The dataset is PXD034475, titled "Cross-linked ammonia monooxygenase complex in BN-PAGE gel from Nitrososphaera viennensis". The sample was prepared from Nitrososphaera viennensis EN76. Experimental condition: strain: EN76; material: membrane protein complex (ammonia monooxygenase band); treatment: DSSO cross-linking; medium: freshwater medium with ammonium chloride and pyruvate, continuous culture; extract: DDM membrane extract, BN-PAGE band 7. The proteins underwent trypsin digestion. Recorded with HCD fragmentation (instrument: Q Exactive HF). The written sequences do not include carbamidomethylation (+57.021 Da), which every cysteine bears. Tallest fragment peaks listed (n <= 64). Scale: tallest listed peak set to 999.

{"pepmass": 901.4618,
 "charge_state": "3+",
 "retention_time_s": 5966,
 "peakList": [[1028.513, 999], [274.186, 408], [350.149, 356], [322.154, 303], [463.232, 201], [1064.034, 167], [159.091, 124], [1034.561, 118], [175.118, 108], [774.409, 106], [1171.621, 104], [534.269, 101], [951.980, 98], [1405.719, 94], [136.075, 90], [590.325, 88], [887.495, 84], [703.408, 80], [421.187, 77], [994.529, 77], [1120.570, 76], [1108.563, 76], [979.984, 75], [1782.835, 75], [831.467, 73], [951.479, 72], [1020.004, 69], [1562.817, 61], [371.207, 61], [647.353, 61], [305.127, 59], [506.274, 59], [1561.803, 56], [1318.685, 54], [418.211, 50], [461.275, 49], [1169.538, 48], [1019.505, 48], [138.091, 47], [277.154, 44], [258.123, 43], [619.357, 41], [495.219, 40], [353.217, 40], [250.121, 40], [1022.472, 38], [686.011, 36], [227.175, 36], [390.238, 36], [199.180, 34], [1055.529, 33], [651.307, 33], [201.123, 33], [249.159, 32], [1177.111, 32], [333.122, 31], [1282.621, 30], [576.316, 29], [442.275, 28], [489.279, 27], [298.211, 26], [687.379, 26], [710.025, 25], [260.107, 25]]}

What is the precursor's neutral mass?
Applying (m/z − 1.00728) × 3 yields 2701.364 Da.

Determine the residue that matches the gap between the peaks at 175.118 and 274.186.
The spacing of 99.068 matches valine (V), whose residue mass is 99.068.

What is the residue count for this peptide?
Length: 24 residues.

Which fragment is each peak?
y1 175.12; y2 274.19; y6 687.38; y7 774.41; y8 887.50; y9 1034.56; y10 1171.62; y11 1318.69; y12 1405.72; y14 1561.80; y17 2+ 951.48; y18 2+ 979.98; y19 2+ 1028.51; y20 2+ 1064.03; y21 2+ 1120.57; y22 2+ 1177.11; b2 350.15; b3 463.23; b4 576.32; b5 647.35; y3-H2O 371.21; y19-H2O 2+ 1019.51; y19-NH3 2+ 1020.00; a2 322.15; a5 619.36; internal-IL-CO 199.18; internal-IS 201.12; internal-IL 227.18; internal-YI-CO 249.16; internal-YI 277.15; internal-ILA 298.21; internal-YIL 390.24; internal-YILA 461.28; internal-PGPNE 495.22; Y immonium 136.08; W immonium 159.09; y17 2+ M+1 951.98; y14 M+1 1562.82

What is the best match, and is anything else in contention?
#1 WYILAPGPNEGVSFHFISGQIDVR (confidence 0.99)